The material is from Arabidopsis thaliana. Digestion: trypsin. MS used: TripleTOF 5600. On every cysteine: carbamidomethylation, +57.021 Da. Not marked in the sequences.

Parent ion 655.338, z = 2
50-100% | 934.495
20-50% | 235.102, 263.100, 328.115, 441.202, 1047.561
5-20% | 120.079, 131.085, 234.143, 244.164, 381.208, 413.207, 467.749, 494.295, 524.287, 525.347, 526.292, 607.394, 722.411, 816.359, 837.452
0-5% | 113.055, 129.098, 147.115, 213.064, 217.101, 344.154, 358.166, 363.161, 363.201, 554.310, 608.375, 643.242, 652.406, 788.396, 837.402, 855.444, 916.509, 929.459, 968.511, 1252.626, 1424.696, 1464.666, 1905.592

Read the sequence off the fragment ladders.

In neutral form, the 2+ precursor at m/z 655.338 has a mass of 1308.661 Da.

Beginning at water plus a proton (19.018), read the y ions from the C-terminus:
y1 147.115: +128.097 = K
y2 234.143: +87.028 = S
y3 381.208: +147.065 = F
y4 494.295: +113.087 = L/I
y6 722.411: +228.116 = possibly D + L/I, or E + V (order not shown)
y7 837.452: +115.041 = D
y8 934.495: +97.043 = P
y9 1047.561: +113.066 = L/I
Interval from the last y ion to the full peptide (MH+): 262.11 = possibly D + F (order not shown)

The b series is read from the N-terminus and starts from a proton (1.007):
b2 263.100: +262.093 = possibly D + F, or M + M (order not shown)
b? 929.459: +666.359 = a gap (residues unknown)
The whole peptide (MH+ - H2O) lies 362.20 above the last b ion, matching a gap (residues unknown)

From these steps alone: [gap 262.093]LPD[gap 228.116]LFSK. L = Leu or Ile.

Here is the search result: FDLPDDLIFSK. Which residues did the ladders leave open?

- FD: calculated 262.095, observed 262.093
- DL: calculated 228.111, observed 228.116
Peptide mass: 1308.660 Da (calculated).

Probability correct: 99%
Peak labels:
- 120.079: F immonium
- 147.115: y1
- 234.143: y2
- 263.100: b2
- 328.115: internal-PDD
- 363.201: y3-H2O
- 381.208: y3
- 467.749: y8^2
- 494.295: y4
- 524.287: y9^2
- 722.411: y6
- 837.452: y7
- 929.459: b8
- 934.495: y8
- 1047.561: y9